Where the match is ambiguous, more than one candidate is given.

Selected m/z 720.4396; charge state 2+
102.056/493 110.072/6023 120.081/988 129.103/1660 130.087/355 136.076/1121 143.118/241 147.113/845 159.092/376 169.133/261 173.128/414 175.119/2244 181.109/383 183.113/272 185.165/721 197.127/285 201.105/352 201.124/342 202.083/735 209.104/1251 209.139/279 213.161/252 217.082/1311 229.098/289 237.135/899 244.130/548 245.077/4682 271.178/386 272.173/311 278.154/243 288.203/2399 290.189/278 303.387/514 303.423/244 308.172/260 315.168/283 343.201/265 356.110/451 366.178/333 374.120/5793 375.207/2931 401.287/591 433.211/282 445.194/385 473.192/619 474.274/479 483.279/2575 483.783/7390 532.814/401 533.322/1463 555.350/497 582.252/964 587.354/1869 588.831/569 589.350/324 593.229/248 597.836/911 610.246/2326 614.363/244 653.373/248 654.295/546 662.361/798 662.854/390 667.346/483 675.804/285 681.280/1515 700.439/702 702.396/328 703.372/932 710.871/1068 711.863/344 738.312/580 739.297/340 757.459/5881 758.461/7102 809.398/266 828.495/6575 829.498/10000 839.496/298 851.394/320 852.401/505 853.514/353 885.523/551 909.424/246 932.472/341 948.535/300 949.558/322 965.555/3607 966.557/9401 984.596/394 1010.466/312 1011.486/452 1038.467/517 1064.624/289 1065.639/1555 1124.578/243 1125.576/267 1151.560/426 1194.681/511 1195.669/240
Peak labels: 147.113 y1; 278.154 y2; 375.207 y3; 474.274 y4; 587.354 y5; 700.439 y6; 757.459 y7; 885.523 y8; 984.596 y9; 614.363 y11++; 213.161 b2; 555.350 b5; 853.514 b8; 129.103 y1-H2O; 130.087 y1-NH3; 949.558 b9-NH3; 185.165 a2
Peptide matches:
1) IVDKVQGLLVPMK (high)
PTMs: none; Elemental formula: C66H118N16O17S; Calculated monoisotopic mass: 1438.8582 Da; Mass error: +4.5 ppm; Backbone bonds with an ion: 10 of 12; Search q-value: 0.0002; Observed mass: 1438.865 Da

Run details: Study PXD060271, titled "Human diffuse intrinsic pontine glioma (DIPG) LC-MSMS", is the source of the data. The sample is from Homo sapiens. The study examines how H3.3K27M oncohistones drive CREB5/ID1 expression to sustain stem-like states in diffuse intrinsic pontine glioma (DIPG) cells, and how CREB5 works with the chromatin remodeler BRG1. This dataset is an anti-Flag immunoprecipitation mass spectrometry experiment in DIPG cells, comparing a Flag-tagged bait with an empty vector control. Experimental condition: material: cells; extract: anti-Flag immunoprecipitation. Digest: trypsin. Run on Q Exactive HF, fragmented with HCD.